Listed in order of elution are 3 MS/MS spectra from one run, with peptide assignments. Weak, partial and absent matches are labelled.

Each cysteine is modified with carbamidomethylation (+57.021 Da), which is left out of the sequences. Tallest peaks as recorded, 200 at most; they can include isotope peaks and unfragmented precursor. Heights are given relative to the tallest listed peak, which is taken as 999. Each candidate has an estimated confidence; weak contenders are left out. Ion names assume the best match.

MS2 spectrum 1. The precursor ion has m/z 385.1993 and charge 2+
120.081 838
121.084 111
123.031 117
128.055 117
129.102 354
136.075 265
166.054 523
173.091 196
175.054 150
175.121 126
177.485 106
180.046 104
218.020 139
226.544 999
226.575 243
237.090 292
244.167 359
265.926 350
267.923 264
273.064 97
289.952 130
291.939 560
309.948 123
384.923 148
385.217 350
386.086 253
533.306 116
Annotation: 166.054 [y1], 237.090 [y2], 533.306 [b5], 173.091 [y2-CH4SO], 136.075 [imm. Y]
Ranking:
1. KAVAYAM(+15.99) (prob. 45%)
2. another sequence or form (prob. 55%)
Observed mass: 768.384 Da

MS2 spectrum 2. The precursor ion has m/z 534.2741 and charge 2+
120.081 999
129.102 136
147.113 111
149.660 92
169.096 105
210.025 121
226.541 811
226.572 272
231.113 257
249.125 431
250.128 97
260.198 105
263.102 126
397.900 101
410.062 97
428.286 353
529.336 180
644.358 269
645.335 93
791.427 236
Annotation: 147.113 [y1], 260.198 [y2], 428.286 [y4], 529.336 [y5], 644.358 [y6], 791.427 [y7], 129.102 [y1-H2O], 249.125 [a2], 169.096 [internal PA], 263.102 [internal FD], 120.081 [imm. F], 250.128 [a2 iso1]
Ranking:
1. EFFDTPALK (prob. 99%)
Calculated monoisotopic mass: 1066.5335 Da
Protein match: Redox-regulated ATPase YchF (ychF, A0A7V4NGM7)
Observed mass: 1066.534 Da

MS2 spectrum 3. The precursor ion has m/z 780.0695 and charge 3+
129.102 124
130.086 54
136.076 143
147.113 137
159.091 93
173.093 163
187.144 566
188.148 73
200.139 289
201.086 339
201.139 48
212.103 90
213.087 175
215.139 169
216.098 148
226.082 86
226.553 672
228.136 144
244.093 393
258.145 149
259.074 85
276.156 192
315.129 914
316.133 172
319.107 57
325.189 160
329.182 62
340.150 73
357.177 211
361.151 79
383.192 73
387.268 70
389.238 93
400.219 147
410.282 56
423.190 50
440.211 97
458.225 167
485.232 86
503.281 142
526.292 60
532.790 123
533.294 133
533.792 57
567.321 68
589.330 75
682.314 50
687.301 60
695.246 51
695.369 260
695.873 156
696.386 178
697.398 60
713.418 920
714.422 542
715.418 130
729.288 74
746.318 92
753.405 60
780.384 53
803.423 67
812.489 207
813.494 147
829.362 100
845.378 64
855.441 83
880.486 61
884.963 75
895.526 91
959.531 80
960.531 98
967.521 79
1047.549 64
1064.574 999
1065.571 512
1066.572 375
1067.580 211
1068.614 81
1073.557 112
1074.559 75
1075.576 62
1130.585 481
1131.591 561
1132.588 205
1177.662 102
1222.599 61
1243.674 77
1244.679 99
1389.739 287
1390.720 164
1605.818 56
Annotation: 387.268 [y3], 880.486 [y7], 967.521 [y8], 1064.574 [y9], 532.790 [y9^2], 1177.662 [y10], 589.330 [y10^2], 1389.739 [y12], 695.369 [y12^2], 215.139 [b2], 329.182 [b3], 458.225 [b4], 1047.549 [y9-NH3], 440.211 [b4-H2O], 187.144 [a2], 357.177 [internal LNE], 136.076 [imm. Y], 188.148 [a2 iso1], 533.294 [y9^2 iso1], 533.792 [y9^2 iso2], 695.873 [y12^2 iso1], 1065.571 [y9 iso1], 1066.572 [y9 iso2], 1067.580 [y9 iso3]
Ranking:
1. TLNEIYTNPDIPSSYKDVIR (prob. 90%)
Calculated monoisotopic mass: 2337.1852 Da
Protein match: ABC transporter substrate-binding protein (ENL60_01750, A0A7V4KD55)
Observed mass: 2337.187 Da

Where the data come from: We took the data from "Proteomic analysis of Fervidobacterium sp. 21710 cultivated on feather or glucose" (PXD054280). Conditions of this sample: organism: Fervidobacterium sp; strain: DSM 21710; genome: CP126500. Digestion enzyme: trypsin. Instrument = Orbitrap Exploris 480.